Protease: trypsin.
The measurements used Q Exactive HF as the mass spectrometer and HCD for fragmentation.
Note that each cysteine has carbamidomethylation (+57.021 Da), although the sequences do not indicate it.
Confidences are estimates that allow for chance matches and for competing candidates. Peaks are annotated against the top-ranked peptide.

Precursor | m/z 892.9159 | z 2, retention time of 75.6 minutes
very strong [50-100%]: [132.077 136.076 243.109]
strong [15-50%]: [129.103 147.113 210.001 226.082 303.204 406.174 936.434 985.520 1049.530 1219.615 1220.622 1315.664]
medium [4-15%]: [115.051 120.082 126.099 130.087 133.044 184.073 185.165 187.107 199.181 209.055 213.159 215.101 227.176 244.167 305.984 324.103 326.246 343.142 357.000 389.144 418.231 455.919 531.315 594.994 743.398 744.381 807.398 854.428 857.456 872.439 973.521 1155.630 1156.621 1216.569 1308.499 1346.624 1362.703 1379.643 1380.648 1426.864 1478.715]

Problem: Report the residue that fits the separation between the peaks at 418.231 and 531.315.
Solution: With a residue mass of 113.084, leucine or isoleucine (L/I) matches the gap of 113.084.

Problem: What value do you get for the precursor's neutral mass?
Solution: Computed: 1783.817 Da. Method: (m/z − 1.00728) × 2.

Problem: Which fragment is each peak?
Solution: 243.109 is b2; 136.076 is immonium Y; 226.082 is b2-NH3; 406.174 is b3; 1049.530 is y9; 1220.622 is y11 13C; 303.204 is y3; 147.113 is y1; 936.434 is y8; 985.520 is y9-CH4SO; 129.103 is y1-H2O; 1315.664 is y12-CH4SO; 1219.615 is y11; 227.176 is internal LL; 199.181 is internal LL-CO; 531.315 is y5; 872.439 is y8-CH4SO; 418.231 is y4; 1478.715 is y13-CH4SO; 389.144 is b3-NH3; 130.087 is y1-NH3; 324.103 is internal YC; 743.398 is y7-CH4SO; 1380.648 is y12 13C; 807.398 is y7; 1155.630 is y11-CH4SO; 133.044 is immonium C(cam); 1379.643 is y12

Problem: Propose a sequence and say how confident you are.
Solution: NQYCGLLEM[Oxidation]ELDGVK (confidence 99%)

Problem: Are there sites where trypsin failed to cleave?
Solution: Zero.

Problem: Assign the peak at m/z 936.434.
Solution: m/z 936.434 represents y8, namely the last 8 residues (EMELDGVK), charge 1+.